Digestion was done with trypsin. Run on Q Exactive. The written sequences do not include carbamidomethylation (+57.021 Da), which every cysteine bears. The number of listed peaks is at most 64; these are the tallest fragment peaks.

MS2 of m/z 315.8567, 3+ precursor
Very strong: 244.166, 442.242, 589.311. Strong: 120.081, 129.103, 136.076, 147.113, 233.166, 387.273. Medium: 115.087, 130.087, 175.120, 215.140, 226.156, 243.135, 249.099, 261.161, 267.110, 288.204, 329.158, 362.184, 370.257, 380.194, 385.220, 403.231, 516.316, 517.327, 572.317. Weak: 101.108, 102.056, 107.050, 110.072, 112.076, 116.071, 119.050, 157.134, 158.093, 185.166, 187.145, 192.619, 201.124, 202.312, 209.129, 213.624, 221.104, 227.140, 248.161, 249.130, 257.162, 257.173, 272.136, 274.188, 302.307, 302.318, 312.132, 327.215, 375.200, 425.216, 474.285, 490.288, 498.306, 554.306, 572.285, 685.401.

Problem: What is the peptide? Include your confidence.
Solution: LFLGRDPK
Assignment confidence: fairly confident

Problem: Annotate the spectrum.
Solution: immonium K (101.108) | immonium F (120.081) | y1-H2O (129.103) | y1-NH3 (130.087) | y1 (147.113) | y2-H2O (226.156) | y2-NH3 (227.140) | a2 (233.166) | y2 (244.166) | b2 (261.161) | internal LGR (327.215) | internal GRD (329.158) | internal LGRD (442.242) | internal FLGR (474.285) | y5-H2O (554.306) | y5 (572.317) | y6 (685.401)

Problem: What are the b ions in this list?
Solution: b2.

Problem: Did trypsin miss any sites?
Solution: Missed cleavage count: 1; located after R5.